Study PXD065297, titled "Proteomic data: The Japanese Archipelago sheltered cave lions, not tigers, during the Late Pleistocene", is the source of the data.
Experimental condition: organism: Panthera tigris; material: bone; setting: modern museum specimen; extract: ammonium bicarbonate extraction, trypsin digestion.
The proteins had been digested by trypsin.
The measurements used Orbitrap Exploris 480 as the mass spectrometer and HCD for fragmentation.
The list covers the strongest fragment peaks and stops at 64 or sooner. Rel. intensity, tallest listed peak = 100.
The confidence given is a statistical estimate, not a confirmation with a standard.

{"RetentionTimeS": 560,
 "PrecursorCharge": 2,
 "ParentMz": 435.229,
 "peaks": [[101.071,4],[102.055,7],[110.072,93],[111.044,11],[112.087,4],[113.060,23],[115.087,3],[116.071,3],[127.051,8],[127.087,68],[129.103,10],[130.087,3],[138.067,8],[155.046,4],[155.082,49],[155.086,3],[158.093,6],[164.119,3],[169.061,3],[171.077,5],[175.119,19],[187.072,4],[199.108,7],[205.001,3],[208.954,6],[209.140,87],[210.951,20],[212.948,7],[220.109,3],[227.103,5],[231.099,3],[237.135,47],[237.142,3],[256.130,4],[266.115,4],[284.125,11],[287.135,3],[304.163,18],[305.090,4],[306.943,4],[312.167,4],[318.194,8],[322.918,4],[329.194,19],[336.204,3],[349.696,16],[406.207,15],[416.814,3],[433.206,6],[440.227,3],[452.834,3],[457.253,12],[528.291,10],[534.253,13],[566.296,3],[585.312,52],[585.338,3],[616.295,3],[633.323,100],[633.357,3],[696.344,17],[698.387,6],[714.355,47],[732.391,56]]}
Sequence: VHVTEER
Estimated probability: 0.80
Close rivals: HVVTEER [0.15]
Two adjacent residues could be the other way round.
Measured neutral mass: 868.443 Da
Fragment ions (first sequence): 175.119: y1, 304.163: y2, 433.206: y3, 534.253: y4, 633.323: y5, 237.135: b2, 336.204: b3, 566.296: b5, 158.093: y1-17, 287.135: y2-17, 616.295: y5-17, 318.194: b3-18, 209.140: a2, 231.099: TE internal, 102.055: Imm-E, 110.072: Imm-H, 112.087: Imm-R-17